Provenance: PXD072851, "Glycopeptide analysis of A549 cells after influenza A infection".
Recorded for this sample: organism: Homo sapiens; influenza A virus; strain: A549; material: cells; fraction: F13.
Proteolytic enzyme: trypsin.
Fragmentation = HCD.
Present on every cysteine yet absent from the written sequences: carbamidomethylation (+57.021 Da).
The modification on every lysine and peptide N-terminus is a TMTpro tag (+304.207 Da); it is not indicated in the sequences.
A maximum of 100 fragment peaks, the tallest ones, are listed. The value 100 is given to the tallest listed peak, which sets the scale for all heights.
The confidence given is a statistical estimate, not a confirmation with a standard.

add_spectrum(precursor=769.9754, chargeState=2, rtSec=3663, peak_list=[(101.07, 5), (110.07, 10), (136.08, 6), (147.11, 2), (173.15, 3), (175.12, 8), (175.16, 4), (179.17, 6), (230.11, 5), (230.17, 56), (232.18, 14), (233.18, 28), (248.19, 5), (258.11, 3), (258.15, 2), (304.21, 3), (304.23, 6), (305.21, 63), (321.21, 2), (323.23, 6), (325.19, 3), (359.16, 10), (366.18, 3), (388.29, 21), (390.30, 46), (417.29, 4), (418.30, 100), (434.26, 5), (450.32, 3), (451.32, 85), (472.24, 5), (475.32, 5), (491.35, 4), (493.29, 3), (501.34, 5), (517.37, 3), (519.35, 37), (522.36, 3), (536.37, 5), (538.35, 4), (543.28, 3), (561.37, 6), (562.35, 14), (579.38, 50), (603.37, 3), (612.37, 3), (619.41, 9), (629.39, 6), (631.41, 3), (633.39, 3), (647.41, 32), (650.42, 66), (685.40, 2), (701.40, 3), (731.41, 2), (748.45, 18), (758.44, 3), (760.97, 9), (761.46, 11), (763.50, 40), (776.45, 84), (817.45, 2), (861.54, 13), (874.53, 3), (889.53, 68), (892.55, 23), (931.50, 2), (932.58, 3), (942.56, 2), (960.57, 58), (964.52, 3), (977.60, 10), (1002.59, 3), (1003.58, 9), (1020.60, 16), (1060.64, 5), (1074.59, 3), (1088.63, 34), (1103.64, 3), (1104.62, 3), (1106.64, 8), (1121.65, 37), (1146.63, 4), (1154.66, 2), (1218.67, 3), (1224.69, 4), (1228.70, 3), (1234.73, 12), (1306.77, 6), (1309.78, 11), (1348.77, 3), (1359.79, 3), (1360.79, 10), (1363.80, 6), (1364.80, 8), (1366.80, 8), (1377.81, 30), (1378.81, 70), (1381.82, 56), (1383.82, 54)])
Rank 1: LTQELAQK
Estimated probability: 0.99
Modifications: only the fixed ones; Precursor error: +2.4 ppm; Protein: Zinc finger CCCH domain-containing protein 7A (ZC3H7A, Q8IWR0); Position in protein: 162-169; Organism: Homo sapiens; Measured neutral mass: 1537.936 Da; Residues the ladder does not order: none
Assigned peaks: 101.07 -> Q immonium, 230.11 -> TQ internal, 258.11 -> QE internal, 305.21 -> whole tag, 359.16 -> TQE internal, 390.30 -> a1, 418.30 -> b1, 451.32 -> y1, 472.24 -> TQEL internal, 491.35 -> a2, 501.34 -> b2-H2O, 519.35 -> b2, 561.37 -> y2-H2O, 562.35 -> y2-NH3, 579.38 -> y2, 619.41 -> a3, 629.39 -> b3-H2O, 633.39 -> y3-NH3, 647.41 -> b3, 650.42 -> y3, 748.45 -> a4, 758.44 -> b4-H2O, 760.97 -> parent-H2O^2+, 761.46 -> parent-NH3^2+, 763.50 -> y4, 776.45 -> b4, 861.54 -> a5, 874.53 -> y5-H2O, 889.53 -> b5, 892.55 -> y5, 932.58 -> a6, 942.56 -> b6-H2O, 960.57 -> b6, 1002.59 -> y6-H2O, 1003.58 -> y6-NH3, 1020.60 -> y6, 1060.64 -> a7, 1088.63 -> b7, 1103.64 -> y7-H2O, 1104.62 -> y7-NH3, 1121.65 -> y7